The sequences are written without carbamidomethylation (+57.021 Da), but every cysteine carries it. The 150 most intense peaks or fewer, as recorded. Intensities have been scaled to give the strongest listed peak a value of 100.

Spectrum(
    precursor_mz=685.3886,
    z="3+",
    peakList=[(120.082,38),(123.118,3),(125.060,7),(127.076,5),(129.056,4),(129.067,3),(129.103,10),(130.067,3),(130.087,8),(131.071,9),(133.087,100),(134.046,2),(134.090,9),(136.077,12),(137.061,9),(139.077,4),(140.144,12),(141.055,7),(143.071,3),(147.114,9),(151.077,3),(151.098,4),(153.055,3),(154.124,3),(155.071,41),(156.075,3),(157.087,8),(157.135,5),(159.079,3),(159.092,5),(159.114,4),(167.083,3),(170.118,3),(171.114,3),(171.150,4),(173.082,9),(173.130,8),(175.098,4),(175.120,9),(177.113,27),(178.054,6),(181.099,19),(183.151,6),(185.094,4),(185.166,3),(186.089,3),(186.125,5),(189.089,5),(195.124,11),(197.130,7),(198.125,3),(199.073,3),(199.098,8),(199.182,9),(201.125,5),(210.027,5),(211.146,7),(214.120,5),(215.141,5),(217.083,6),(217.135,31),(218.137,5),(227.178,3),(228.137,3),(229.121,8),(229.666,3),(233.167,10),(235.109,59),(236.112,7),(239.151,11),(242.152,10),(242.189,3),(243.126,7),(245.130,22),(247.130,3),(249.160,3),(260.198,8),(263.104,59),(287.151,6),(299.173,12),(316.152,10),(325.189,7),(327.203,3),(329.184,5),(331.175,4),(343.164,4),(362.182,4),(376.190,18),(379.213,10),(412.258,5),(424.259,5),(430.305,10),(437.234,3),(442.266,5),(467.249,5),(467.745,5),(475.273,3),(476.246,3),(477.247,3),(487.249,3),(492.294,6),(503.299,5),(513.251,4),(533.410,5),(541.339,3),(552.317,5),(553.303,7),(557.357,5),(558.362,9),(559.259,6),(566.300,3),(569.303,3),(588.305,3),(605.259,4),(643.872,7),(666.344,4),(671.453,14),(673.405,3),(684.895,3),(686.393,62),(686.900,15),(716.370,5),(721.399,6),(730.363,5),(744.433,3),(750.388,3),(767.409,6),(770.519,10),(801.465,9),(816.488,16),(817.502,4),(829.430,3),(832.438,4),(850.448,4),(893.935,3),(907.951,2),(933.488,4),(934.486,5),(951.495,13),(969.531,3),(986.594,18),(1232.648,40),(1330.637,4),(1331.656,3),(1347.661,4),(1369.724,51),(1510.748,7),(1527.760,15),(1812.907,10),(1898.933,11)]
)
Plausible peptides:
#1 QLHISSTTTVSEVIQGLLK (highly likely, 90%)
PTMs: none
Formula: C90H156N24O30
Intensity explained: 12%
Protein match: Ras association domain-containing protein 5 (RASSF5, Q8WWW0)
Species: Homo sapiens
Measured neutral mass: 2053.144 Da
Ions assigned: 129.103 y(1)-H2O; 130.087 y(1)-NH3; 147.114 y(1); 242.152 b(2); 242.189 y(2)-H2O; 260.198 y(2); 362.182 b(3)-NH3; 379.213 b(3); 430.305 y(4); 475.273 b(4)-NH3; 476.246 b(9)-H2O++; 492.294 b(4); 541.339 y(5)-NH3; 558.362 y(5); 569.303 b(11)-H2O++; 671.453 y(6); 750.388 b(7)-NH3; 767.409 b(7); 770.519 y(7); 832.438 b(16)-H2O++; 850.448 b(8)-H2O; 951.495 b(9)-H2O; 986.594 y(9)

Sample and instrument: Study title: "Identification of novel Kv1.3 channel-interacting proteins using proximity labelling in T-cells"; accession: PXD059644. Derived from Homo sapiens. Conditions of this sample: strain: Jurkat clone E6-1; material: cells; medium: RPMI-1640 with 10% FBS. Proteolysis: trypsin. Instrument: Q Exactive. The software merged each recognised isotope cluster into one peak at charge 1.